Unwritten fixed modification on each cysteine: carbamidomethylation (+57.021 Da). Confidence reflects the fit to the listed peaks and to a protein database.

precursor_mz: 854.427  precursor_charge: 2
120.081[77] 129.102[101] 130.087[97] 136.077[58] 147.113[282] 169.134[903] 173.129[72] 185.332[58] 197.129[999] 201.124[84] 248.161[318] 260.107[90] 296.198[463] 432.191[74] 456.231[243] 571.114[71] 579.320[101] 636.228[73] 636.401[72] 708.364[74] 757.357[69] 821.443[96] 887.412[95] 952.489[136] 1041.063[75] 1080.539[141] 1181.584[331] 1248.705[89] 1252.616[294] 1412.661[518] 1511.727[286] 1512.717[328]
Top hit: PVVCATQMLESMITK, probability 0.99
Chemical formula: C72H126N18O23S3; Calculated monoisotopic mass: 1706.8405 Da
Annotated peaks:
197.129	b2
169.134	a2
1412.661	y12
296.198	b3
1181.584	y10
1512.717	y13 13C
248.161	y2
1252.616	y11
1511.727	y13
147.113	y1
456.231	b4
1080.539	y9
952.489	y8
129.102	y1-H2O
579.320	y5
130.087	y1-NH3
821.443	y7
887.412	b8
260.107	internal VC
432.191	internal VCAT
708.364	y6

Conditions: organism=Homo sapiens. Conditions of this sample: method: Q Exactive, LC-MS/MS. The protease used was trypsin. Fragment ions were generated by HCD.